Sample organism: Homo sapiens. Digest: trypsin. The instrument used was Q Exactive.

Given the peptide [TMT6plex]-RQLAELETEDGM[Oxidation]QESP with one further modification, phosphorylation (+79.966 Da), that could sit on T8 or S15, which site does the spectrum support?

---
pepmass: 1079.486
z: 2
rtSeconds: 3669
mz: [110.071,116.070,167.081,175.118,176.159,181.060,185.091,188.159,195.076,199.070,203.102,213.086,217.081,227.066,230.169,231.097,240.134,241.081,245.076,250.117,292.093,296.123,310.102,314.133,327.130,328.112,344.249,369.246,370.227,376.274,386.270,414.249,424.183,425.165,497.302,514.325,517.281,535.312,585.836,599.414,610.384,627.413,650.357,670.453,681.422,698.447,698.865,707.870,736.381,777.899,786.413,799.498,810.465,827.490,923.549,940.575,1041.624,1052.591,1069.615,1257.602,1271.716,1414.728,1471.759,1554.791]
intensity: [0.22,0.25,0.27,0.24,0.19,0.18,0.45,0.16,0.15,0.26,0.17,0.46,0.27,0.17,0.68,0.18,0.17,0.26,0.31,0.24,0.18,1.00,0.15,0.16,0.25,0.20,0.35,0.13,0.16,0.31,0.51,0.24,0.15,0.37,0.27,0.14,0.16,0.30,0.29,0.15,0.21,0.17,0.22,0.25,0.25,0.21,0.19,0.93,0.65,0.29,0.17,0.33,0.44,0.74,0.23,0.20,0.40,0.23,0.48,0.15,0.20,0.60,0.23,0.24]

A fit to b10++ at 707.870, b11++ at 736.381 and b10 at 1414.728 is obtained with S15 and not with T8. The site is S15, and the peptide is written [TMT6plex]-RQLAELETEDGM[Oxidation]QES[Phospho]P.

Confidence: high
Fragment matches: 116.070 -> y1, 386.270 -> b1, 514.325 -> b2, 627.413 -> b3, 698.447 -> b4, 827.490 -> b5, 940.575 -> b6, 1069.615 -> b7, 585.836 -> b8++, 650.357 -> b9++, 1414.728 -> b10, 707.870 -> b10++, 1471.759 -> b11, 736.381 -> b11++, 185.091 -> y2-H3PO4, 314.133 -> y3-H3PO4, 497.302 -> b2-NH3, 610.384 -> b3-NH3, 681.422 -> b4-NH3, 810.465 -> b5-NH3, 923.549 -> b6-NH3, 1052.591 -> b7-NH3, 698.865 -> b10-H2O++, 1554.791 -> b12-CH4SO, 599.414 -> a3, 670.453 -> a4, 799.498 -> a5, 1041.624 -> a7, 203.102 -> internal ET-CO, 213.086 -> internal ET-H2O, 217.081 -> internal ED-CO, 227.066 -> internal ED-H2O, 231.097 -> internal ET, 245.076 -> internal ED, 230.169 -> intact tag